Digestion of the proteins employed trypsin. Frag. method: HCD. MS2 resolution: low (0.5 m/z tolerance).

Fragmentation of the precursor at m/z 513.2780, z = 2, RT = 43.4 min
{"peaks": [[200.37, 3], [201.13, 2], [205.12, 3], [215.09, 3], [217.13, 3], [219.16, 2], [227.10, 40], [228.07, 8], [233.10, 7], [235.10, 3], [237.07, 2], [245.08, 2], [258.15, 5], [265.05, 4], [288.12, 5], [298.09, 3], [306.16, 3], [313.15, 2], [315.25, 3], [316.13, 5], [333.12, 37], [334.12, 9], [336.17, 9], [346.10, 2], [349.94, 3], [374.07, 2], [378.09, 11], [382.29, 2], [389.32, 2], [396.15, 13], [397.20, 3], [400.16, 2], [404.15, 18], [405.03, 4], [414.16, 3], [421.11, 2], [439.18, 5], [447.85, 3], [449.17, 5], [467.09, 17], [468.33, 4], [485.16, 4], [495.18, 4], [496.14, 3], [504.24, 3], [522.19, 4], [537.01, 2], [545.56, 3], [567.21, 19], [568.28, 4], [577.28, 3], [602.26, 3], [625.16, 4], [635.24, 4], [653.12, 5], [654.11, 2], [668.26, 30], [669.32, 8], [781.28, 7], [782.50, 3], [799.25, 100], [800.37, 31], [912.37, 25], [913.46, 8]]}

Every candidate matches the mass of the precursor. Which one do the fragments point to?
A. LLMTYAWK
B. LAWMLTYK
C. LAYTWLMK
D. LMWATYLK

Candidate A, LLMTYAWK. Ion types: b and y; matched: 8 for A, 2 for B, 5 for C and 4 for D.

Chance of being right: 99%
Peak assignments: b2 (227.10); y2-NH3 (316.13); y2 (333.12); y3 (404.15); y3 isotope (405.03); y4 (567.21); y4 isotope (568.28); y5 (668.26); y5 isotope (669.32); y6-H2O (781.28); y6 (799.25); y6 isotope (800.37); y7 (912.37); y7 isotope (913.46)